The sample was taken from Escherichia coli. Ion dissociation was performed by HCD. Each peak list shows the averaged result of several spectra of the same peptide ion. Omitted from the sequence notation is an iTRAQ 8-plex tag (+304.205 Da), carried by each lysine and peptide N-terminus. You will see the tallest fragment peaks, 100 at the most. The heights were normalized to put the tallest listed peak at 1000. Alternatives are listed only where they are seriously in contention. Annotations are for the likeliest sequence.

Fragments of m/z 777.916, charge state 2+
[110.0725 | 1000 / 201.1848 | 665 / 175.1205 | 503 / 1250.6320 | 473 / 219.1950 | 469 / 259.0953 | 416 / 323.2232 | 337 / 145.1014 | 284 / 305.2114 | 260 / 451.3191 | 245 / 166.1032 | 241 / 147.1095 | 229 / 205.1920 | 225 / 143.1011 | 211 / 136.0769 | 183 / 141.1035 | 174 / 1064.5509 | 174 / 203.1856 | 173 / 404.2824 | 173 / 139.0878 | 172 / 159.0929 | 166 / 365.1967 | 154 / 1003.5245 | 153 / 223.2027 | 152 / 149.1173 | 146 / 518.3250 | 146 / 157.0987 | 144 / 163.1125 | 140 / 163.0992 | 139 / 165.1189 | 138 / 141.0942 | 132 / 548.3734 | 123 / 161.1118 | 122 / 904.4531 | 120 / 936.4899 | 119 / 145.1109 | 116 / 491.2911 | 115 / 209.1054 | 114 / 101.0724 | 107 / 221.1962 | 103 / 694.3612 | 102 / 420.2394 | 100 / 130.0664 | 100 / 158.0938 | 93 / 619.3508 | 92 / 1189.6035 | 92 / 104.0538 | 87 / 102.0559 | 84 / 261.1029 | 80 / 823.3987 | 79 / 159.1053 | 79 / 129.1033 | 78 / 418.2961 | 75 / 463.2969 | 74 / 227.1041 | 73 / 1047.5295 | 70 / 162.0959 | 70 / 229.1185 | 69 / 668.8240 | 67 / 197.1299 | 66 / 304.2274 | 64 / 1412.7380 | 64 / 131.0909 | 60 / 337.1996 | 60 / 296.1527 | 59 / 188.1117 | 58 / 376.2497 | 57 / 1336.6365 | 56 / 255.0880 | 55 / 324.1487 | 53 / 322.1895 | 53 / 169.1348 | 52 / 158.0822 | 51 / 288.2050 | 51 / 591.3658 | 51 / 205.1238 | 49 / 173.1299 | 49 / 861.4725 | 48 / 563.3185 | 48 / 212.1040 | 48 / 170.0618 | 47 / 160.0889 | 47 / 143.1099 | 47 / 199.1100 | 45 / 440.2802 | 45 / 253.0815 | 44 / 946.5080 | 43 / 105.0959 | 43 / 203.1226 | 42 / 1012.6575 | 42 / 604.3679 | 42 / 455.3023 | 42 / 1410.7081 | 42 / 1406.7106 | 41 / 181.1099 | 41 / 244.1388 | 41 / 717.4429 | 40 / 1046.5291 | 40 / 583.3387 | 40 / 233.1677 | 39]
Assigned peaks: 101.0724 (imm(Q)) | 102.0559 (imm(E)) | 104.0538 (imm(M)) | 158.0938 (y1-NH3+) | 159.0929 (imm(W)) | 175.1205 (y1+) | 288.2050 (y2+) | 305.2114 (cleaved tag) | 463.2969 (a1+) | 491.2911 (b1+) | 563.3185 (y5+) | 591.3658 (a2+) | 619.3508 (b2+) | 694.3612 (y6+) | 823.3987 (y7+) | 861.4725 (b4+) | 936.4899 (y8+) | 1046.5291 (y9-H2O+) | 1047.5295 (y9-NH3+) | 1064.5509 (y9+) | 1250.6320 (b8-NH3+)
Match: WQIEMSTSLR
Certainty: 99%
Elemental formula: C61[13C]7H111N18[15N]O20S
Calculated monoisotopic mass: 1553.8179 Da
Protein's organism: Escherichia coli
Residues whose order the peaks leave open: S6-S8